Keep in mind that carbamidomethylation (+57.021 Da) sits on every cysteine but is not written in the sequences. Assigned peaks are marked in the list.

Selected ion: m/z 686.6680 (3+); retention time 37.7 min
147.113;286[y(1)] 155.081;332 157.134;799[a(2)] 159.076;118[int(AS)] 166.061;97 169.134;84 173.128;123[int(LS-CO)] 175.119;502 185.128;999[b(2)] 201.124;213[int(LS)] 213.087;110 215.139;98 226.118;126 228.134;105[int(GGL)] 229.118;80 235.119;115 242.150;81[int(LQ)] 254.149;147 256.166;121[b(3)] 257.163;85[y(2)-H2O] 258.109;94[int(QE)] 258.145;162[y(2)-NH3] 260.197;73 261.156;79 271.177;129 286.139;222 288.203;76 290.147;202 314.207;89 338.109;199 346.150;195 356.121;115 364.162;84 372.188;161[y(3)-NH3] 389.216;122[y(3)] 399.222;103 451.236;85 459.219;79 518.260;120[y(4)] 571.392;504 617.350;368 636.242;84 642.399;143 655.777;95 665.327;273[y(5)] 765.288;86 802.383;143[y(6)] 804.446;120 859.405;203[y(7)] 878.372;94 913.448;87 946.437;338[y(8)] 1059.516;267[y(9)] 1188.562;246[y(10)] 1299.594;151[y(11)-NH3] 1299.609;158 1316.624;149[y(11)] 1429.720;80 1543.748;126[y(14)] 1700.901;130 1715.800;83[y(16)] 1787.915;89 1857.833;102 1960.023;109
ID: LAASGDGGLQELSGHFENQK [very strong]
Chemical formula: C87H136N26O32; Monoisotopic mass: 2056.9814 Da; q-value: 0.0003; Observed mass: 2056.982 Da

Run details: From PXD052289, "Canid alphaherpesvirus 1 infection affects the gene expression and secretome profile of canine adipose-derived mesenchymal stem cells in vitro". Taxon: Canis lupus familiaris. For digestion, trypsin was used. MS/MS acquired on Q Exactive Plus.